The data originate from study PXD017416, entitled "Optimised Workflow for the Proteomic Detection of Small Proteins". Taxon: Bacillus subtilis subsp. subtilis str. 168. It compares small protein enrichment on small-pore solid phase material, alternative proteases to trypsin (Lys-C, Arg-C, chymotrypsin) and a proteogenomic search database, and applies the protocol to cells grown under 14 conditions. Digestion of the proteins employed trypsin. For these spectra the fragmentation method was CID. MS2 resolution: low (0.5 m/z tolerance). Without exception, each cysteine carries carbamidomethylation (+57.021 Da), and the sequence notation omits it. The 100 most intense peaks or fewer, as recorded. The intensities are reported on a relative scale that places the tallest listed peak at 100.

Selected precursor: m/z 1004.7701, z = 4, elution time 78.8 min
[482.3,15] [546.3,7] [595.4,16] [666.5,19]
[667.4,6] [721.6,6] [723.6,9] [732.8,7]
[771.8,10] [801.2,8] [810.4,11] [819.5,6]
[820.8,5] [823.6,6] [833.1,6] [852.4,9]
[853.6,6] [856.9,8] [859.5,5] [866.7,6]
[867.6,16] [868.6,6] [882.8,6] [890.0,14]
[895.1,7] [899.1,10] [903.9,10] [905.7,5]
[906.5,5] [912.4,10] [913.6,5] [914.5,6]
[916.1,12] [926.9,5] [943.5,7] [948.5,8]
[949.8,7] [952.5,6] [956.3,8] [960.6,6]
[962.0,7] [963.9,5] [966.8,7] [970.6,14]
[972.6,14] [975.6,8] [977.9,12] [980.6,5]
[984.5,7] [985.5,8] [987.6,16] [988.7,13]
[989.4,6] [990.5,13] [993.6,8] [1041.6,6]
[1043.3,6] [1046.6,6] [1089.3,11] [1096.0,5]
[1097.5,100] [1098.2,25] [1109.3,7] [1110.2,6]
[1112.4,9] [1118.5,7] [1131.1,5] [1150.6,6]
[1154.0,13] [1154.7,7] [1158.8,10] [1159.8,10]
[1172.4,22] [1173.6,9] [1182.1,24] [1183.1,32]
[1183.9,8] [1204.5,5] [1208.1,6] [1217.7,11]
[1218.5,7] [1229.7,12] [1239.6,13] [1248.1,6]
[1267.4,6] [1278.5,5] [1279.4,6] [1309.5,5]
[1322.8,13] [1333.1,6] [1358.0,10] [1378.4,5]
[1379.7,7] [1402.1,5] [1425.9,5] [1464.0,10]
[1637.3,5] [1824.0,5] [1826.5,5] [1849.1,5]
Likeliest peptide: [Delta:H(2)C(2)]-IAAEAIAGEPAEIDYLGIPAVVFSEPELASVGYTEAQAK
Certainty: 0.40
Also possible: nothing close
Peaks accounted for: 482.3 b5 | 546.3 y5 | 595.4 b6 | 666.5 b7 | 667.4 b7 13C | 810.4 y7 | 852.4 b9 | 853.6 b9 13C | 867.6 y8 | 868.6 y8 13C | 948.5 y9-H2O | 987.6 b20-H2O++ | 1097.5 y21++ | 1154.0 y22++ | 1182.1 y23++ | 1229.7 y24-H2O++ | 1824.0 b18